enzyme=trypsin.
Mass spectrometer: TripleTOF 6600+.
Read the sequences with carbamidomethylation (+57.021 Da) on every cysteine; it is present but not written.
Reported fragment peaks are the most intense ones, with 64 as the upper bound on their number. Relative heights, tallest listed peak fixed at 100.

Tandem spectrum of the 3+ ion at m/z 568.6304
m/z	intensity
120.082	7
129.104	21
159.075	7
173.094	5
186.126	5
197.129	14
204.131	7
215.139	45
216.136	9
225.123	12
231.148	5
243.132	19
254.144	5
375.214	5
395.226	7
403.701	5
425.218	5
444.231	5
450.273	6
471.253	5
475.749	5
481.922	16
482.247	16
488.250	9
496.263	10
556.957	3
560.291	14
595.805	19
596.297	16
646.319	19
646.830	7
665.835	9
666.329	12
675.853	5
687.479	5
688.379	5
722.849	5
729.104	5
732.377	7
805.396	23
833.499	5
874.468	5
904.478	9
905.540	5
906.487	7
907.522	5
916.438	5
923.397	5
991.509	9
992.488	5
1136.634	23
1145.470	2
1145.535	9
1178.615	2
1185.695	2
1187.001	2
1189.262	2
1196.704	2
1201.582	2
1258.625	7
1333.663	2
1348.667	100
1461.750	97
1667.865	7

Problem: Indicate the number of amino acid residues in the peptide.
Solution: 16 residues.

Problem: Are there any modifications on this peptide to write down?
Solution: None.

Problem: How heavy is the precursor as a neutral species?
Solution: 1702.869 Da, which is the difference m/z − 1.00728 multiplied by 3.

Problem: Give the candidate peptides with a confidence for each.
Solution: EILGTAQSVGCRVEGK
Confidence: firm
Also possible: none

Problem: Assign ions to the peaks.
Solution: 129.104 [y1-H2O], 159.075 [int GT], 173.094 [int TA], 186.126 [y2-H2O], 204.131 [y2], 215.139 [a2], 225.123 [b2-H2O], 243.132 [b2], 395.226 [b4-H2O], 444.231 [y8-NH3++], 560.291 [y10++], 595.805 [y11++], 646.319 [y12++], 665.835 [y13-H2O++], 666.329 [y13-NH3++], 805.396 [y7], 904.478 [y8], 991.509 [y9], 1348.667 [y13], 1461.750 [y14]

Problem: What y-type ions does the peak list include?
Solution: y2, y7, y8, y9, y10, y11, y12, y13 and y14.